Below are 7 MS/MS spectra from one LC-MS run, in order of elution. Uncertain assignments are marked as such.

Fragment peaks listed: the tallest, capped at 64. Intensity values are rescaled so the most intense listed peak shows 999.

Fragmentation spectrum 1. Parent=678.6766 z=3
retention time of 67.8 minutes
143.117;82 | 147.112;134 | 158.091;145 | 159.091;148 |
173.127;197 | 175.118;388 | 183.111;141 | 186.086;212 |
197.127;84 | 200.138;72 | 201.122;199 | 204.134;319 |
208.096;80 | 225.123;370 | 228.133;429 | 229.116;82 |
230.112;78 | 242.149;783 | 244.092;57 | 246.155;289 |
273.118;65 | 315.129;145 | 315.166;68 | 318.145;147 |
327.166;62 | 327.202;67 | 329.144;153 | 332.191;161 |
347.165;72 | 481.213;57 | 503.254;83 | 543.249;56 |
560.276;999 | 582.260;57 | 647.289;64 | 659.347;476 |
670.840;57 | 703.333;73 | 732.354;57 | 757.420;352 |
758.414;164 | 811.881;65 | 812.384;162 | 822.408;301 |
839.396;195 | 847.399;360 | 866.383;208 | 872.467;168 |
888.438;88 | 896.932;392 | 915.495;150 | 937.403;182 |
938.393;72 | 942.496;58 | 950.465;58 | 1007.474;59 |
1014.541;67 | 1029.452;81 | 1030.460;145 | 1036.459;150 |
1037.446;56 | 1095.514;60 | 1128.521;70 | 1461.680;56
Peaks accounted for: 242.149 = b2; 896.932 = y16 2+; 225.123 = b2-NH3; 847.399 = y15 2+; 757.420 = y7; 204.134 = y2; 332.191 = y3; 147.112 = y1; 315.166 = y3-NH3; 1014.541 = y9; 811.881 = y14 2+
Proposed peptides:
#1 LQVASDENYK(me)DPTNLQGK	very weak
#2 LQVASDENYKD(me)PTNLQGK	very weak
Positional isomers that this scan does not fully resolve.

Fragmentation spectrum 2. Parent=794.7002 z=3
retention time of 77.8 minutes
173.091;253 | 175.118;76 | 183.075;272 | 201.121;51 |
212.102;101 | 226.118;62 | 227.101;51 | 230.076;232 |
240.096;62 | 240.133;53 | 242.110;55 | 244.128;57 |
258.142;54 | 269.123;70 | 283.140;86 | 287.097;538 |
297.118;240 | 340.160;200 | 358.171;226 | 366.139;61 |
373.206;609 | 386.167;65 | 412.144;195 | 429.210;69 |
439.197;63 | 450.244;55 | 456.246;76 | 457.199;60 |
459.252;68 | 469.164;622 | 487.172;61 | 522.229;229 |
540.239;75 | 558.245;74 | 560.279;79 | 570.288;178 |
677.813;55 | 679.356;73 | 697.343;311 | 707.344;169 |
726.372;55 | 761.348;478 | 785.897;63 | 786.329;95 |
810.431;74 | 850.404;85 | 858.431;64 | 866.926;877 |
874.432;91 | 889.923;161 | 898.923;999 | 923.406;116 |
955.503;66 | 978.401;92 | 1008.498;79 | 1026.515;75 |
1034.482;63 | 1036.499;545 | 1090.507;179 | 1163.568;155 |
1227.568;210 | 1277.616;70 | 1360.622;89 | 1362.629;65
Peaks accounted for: 898.923 = y17 2+; 866.926 = y17-CH4SO 2+; 469.164 = b6-H2O; 373.206 = y3; 287.097 = internal GGN(deam)G; 761.348 = y7; 183.075 = b2-H2O; 173.091 = a2; 297.118 = b4-H2O; 230.076 = internal GGN(deam); 1227.568 = y11; 412.144 = b5-H2O; 1090.507 = y10; 570.288 = internal PGSSQL; 889.923 = y17-H2O 2+; 1163.568 = y11-CH4SO; 923.406 = b20-NH3 2+; 874.432 = y8; 850.404 = y16 2+; 456.246 = y4-CH4SO; 810.431 = y8-CH4SO; 429.210 = y8-NH3 2+; 1034.482 = y20 2+; 240.096 = b3-H2O; 487.172 = b6; 258.142 = y2-H2O; 227.101 = internal PE
Proposed peptides:
#1 EAGGN(deam)GVPGSSQLHSELPGSM(ox)PEK	strong
Modifications: deamidation on N5 and oxidation on M21 | Error: -0.7 ppm | Share of listed intensity explained: 65% | Protein: Reticulon-3 (Rtn3, Q9ES97)

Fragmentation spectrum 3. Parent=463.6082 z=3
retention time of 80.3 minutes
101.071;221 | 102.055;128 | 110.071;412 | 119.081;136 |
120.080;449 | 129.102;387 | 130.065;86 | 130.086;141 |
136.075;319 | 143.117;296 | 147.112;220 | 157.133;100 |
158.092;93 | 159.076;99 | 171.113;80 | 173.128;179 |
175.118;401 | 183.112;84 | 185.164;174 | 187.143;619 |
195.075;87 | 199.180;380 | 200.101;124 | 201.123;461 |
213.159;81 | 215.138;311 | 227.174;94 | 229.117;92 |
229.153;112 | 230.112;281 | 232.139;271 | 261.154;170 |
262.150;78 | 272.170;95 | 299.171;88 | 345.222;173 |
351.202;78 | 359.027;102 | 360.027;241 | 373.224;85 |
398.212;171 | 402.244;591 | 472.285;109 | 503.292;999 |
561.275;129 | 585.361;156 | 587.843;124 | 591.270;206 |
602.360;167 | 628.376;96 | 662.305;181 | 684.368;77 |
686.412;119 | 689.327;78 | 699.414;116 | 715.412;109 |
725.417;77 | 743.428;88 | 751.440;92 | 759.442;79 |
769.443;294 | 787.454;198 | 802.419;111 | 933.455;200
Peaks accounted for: 503.292 = y5; 187.143 = a2; 402.244 = y4; 175.118 = y1; 215.138 = b2; 769.443 = b7-H2O; 232.139 = y2; 787.454 = b7; 345.222 = y3; 602.360 = y6; 585.361 = b5; 587.843 = y11 2+; 686.412 = b6; 158.092 = y1-NH3
Proposed peptides:
#1 TLLK(me)DTTVTGLGR	moderate
#2 TLLKD(me)TTVTGLGR	very weak
Positional isomers that this scan does not fully resolve.
Protein: Trifunctional enzyme subunit alpha, mitochondrial (Hadha, Q8BMS1)

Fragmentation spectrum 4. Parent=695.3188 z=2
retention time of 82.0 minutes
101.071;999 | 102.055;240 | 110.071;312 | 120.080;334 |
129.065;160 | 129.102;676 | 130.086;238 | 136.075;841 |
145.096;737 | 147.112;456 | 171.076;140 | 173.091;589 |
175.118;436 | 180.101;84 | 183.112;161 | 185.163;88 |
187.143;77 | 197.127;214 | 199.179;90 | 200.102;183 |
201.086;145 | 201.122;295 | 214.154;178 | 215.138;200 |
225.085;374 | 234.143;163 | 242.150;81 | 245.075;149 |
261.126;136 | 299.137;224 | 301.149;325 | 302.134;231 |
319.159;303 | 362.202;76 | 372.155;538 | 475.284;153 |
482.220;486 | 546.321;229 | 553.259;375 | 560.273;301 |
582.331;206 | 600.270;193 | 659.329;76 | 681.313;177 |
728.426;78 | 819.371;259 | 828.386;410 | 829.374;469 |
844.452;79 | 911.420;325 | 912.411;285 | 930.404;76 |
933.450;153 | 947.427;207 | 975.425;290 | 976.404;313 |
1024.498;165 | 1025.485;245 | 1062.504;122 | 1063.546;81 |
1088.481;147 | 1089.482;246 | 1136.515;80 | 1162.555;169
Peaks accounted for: 101.071 = immonium Q; 136.075 = immonium Y; 145.096 = a2; 129.102 = y1-H2O; 173.091 = b2; 482.220 = y4; 147.112 = y1; 828.386 = y7; 553.259 = y5; 120.080 = immonium F; 301.149 = y3-H2O; 911.420 = y8-CH4SO; 319.159 = y3; 975.425 = y8; 819.371 = b7-H2O; 130.086 = y1-NH3; 302.134 = b3; 600.270 = y10-H2O 2+; 681.313 = y6
Proposed peptides:
#1 TAQ(deam)IM(ox)FQAYGDK	weak
#2 TAQIM(ox)FQ(deam)AYGDK	very weak
Positional isomers that this scan does not fully resolve.

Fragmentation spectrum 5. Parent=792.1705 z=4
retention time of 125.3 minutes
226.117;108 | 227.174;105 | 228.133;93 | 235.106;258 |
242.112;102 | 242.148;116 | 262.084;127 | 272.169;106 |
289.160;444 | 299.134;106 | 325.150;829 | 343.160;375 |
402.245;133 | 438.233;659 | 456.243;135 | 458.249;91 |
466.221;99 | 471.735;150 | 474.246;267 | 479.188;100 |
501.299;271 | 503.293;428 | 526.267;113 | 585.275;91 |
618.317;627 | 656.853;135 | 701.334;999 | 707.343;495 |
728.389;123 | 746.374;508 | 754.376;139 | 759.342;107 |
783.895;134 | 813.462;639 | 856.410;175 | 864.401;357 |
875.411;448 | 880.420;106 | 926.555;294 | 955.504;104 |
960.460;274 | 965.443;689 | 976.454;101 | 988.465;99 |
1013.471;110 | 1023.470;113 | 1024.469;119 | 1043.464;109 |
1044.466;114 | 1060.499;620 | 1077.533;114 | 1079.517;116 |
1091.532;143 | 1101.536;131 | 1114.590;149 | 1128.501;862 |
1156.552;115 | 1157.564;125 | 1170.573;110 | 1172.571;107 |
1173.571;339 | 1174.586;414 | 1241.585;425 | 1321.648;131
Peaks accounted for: 618.317 = y6; 1060.499 = y10; 746.374 = y7; 875.411 = y8; 289.160 = y3; 503.293 = y5; 1173.571 = y11; 402.245 = y4; 1157.564 = y11-NH3 iso1; 1024.469 = b10 iso1; 1156.552 = y11-NH3; 1044.466 = y10-NH3 iso1; 1023.470 = b10; 1043.464 = y10-NH3; 228.133 = internal LGG
Proposed peptides:
#1 GSGENLAAWHPIKPHGILILGQEQDTLGGR with an M+1 precursor	strong
Modifications: none | Share of listed intensity explained: 27% | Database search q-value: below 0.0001

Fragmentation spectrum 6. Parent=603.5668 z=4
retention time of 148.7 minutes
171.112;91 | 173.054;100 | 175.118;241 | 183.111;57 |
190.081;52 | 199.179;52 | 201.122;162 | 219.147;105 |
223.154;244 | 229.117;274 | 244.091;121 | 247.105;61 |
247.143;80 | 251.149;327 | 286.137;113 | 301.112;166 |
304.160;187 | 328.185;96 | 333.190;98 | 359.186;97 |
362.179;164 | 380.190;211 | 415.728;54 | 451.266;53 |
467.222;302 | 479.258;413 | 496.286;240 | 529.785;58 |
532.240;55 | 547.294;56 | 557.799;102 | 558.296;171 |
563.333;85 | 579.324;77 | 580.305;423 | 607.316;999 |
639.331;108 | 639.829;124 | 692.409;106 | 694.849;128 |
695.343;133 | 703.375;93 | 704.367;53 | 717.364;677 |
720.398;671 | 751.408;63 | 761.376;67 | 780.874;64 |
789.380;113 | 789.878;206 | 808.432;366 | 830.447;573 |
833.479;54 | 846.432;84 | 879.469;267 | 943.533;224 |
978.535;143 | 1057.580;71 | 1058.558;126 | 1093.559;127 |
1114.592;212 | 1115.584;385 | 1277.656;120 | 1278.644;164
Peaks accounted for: 607.316 = b5; 717.364 = y5; 720.398 = b6; 830.447 = y6; 580.305 = y4; 479.258 = b4; 1115.584 = y9; 251.149 = b2; 467.222 = y3; 229.117 = internal EV; 223.154 = a2; 175.118 = y1; 943.533 = y7; 380.190 = b3; 789.878 = y13 2+; 304.160 = y2; 558.296 = y9 2+; 301.112 = internal GDQ; 362.179 = b3-H2O; 1278.644 = y10; 201.122 = internal EV-CO; 695.343 = y11-NH3 2+; 694.849 = y11-H2O 2+; 1058.558 = y8; 639.829 = y10 2+; 244.091 = internal DQ; 286.137 = internal LGD; 692.409 = a6; 173.054 = internal GD; 359.186 = y5 2+; 171.112 = internal LG; 846.432 = y14 2+; 579.324 = a5; 761.376 = y12 2+; 780.874 = y13-H2O 2+; 529.785 = y8 2+; 415.728 = y6 2+; 833.479 = b7; 451.266 = a4
Proposed peptides:
#1 HIEVQILGDQYGN(deam)ILHLYER	strong
#2 HIEVQILGDQYGNILHLYER with an M+1 precursor	very weak
Modifications: deamidation on N13 | Error: +4.1 ppm | Share of listed intensity explained: 75%

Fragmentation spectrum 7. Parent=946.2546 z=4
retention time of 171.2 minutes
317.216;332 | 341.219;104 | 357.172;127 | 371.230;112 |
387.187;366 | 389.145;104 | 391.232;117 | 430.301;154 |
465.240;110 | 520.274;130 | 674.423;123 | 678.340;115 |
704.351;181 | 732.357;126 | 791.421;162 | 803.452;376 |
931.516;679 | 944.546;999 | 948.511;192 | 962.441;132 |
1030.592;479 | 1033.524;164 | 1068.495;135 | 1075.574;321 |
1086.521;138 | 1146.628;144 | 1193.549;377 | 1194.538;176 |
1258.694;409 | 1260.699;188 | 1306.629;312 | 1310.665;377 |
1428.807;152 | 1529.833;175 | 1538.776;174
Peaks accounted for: 944.546 = y8; 1075.574 = y9; 1146.628 = y10; 520.274 = y4; 357.172 = b4; 391.232 = y3
Proposed peptides:
#1 DAAVM(ox)AFGSILEGPEPNQLKPLVIQAMPTLIELMK with an M+1 precursor	weak
#2 DAAVM(ox)AFGSILEGPEPN(deam)QLKPLVIQAMPTLIELMK	very weak
Either deamidation, or the instrument picked a heavier isotope.

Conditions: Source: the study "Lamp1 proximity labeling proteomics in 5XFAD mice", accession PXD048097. The analysed material came from Mus musculus. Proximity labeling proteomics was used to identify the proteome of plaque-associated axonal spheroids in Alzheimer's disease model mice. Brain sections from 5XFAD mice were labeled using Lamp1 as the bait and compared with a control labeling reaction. Sample details: treatment: proximity labeling with Lamp1 bait. Enzyme used for proteolysis: trypsin. Setup: Q Exactive, HCD.